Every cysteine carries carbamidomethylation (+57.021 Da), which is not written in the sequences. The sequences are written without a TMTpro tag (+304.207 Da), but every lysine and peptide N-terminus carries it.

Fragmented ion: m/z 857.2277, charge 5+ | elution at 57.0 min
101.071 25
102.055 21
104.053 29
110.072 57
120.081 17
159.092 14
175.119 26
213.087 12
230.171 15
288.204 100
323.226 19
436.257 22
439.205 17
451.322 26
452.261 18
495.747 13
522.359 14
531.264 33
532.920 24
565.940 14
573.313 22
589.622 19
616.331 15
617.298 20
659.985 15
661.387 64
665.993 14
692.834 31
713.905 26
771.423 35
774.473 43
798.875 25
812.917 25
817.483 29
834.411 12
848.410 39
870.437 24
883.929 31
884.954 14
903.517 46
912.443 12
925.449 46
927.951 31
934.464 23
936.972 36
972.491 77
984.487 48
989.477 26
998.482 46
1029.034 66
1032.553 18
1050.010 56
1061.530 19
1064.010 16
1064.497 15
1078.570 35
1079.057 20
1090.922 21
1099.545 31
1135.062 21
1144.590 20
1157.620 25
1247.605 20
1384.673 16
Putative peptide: MHCSGLAWHPDVATQMVLASEDDRLPVIQMWDLR (confidence 99%)
PTMs: only the fixed ones | Monoisotopic mass: 4281.0916 Da | Mass error: +2.4 ppm | Matched intensity: 61% | Backbone bonds with an ion: 22 of 33 | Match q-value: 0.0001 | Residues the ladder does not order: C3-G5, P10-D11, S20-D22, R24-L25, P26-I28, Q29-D32
Assigned peaks: 175.119 -> y(1), 288.204 -> y(2), 848.410 -> y(6), 1157.620 -> y(9), 713.905 -> y(11)++, 771.423 -> y(12)++, 936.972 -> y(15)++, 972.491 -> y(16)++, 1029.034 -> y(17)++, 1078.570 -> y(18)++, 436.257 -> b(1), 573.313 -> b(2), 439.205 -> b(5)++, 495.747 -> b(6)++, 1061.530 -> b(7), 531.264 -> b(7)++, 1247.605 -> b(8), 1384.673 -> b(9), 692.834 -> b(9)++, 798.875 -> b(11)++, 532.920 -> b(11)+++, 565.940 -> b(12)+++, 883.929 -> b(13)++, 589.622 -> b(13)+++, 934.464 -> b(14)++, 998.482 -> b(15)++, 665.993 -> b(15)+++, 1064.010 -> b(16)++, 925.449 -> b(14)-H2O++, 989.477 -> b(15)-H2O++, 213.087 -> int PD, 101.071 -> immonium Q, 102.055 -> immonium E, 104.053 -> immonium M, 110.072 -> immonium H, 159.092 -> immonium W

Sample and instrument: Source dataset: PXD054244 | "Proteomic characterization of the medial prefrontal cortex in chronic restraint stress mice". The sample was taken from Mus musculus. Recorded for this sample: material: medial prefrontal cortex. Digestion: trypsin. Run on Orbitrap Fusion Lumos.